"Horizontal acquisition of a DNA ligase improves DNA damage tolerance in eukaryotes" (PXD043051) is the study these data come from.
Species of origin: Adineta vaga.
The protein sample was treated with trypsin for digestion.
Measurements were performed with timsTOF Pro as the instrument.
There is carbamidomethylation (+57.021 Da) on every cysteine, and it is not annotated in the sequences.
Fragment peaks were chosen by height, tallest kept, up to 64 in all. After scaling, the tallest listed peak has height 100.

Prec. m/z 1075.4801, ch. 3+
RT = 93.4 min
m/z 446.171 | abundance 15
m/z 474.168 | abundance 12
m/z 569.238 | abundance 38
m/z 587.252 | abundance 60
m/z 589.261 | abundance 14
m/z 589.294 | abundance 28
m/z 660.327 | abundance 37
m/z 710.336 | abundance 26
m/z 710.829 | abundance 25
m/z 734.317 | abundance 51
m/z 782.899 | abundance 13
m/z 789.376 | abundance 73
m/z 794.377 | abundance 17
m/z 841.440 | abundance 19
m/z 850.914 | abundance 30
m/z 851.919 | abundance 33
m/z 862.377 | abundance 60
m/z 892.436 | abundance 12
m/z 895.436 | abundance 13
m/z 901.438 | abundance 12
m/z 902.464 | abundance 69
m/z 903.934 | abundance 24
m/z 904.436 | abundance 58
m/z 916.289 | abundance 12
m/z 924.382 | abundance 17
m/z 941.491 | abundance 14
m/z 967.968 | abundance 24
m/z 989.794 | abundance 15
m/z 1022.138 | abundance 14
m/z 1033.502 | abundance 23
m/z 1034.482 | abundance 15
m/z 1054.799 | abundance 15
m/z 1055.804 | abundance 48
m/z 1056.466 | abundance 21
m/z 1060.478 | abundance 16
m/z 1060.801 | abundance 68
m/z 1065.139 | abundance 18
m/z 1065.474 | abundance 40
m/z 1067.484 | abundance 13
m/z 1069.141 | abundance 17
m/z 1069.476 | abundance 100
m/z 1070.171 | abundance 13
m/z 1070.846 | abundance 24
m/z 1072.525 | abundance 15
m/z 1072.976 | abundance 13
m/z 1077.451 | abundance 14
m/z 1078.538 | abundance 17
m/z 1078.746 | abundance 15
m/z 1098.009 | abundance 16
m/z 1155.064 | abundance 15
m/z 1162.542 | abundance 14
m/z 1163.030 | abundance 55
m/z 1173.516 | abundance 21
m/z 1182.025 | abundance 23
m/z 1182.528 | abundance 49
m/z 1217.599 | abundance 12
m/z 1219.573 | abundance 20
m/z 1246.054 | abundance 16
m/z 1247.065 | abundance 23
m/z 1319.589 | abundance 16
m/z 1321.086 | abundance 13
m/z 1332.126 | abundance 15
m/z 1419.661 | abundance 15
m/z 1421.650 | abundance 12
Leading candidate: CPESLFQPSFLGM[Oxidation]EVAGIHETTFNSIMK, carrying a calcium ion in place of two protons (+37.947 Da) at an undetermined site, probability 25%; else CPESLFQP[Oxidation]SFLGMEVAGIHETTFNSIMK with a calcium ion in place of two protons (+37.947 Da) (unlocalised), probability 5%
The fragments leave the site open.
Fragment assignments (top candidate): p-H2O^3 at 1069.476; b5 at 587.252; b7 at 862.377; b6 at 734.317; y21^2 13C at 1182.528; b5-H2O at 569.238; y21^2 at 1182.025; y21-NH3^2 at 1173.516; y22^2 at 1246.054; y23^2 at 1319.589; y26^3 at 989.794; y25^2 at 1419.661; a4 at 446.171; y8 at 941.491; y27^3 at 1022.138; b4 at 474.168